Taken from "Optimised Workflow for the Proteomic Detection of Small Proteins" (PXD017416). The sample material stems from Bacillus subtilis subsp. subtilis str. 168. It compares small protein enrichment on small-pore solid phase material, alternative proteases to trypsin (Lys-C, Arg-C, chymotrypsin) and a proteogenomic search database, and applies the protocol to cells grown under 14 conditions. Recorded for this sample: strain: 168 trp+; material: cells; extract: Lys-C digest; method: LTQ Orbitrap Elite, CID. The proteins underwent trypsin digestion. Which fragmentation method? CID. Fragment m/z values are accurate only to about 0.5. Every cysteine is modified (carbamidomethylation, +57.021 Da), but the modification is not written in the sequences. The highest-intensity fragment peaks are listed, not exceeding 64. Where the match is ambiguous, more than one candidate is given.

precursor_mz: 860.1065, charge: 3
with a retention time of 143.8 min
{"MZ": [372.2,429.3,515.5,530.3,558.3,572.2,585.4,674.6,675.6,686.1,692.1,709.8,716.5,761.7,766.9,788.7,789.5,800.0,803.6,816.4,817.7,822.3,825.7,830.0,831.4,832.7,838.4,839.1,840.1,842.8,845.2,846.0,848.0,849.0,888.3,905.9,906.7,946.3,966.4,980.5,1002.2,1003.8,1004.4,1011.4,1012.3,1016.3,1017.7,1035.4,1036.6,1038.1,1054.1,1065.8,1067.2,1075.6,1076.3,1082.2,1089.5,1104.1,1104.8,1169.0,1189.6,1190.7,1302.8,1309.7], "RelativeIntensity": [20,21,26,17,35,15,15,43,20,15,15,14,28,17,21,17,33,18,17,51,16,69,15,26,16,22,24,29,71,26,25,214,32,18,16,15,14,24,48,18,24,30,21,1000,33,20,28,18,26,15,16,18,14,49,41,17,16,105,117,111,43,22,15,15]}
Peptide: [Carbamyl]-AQEGEPLTPELLTNVYYDLNKK (35%)
Precursor neutral mass: 2577.298 Da
Assignments: b(4) at 429.3 | b(5) at 558.3 | y(17)+++ at 674.6 | y(21)+++ at 822.3 | b(9) at 966.4 | y(17)-H2O++ at 1002.2 | y(17)++ at 1011.4 | y(18)++ at 1075.6 | y(19)++ at 1104.1 | y(20)++ at 1169.0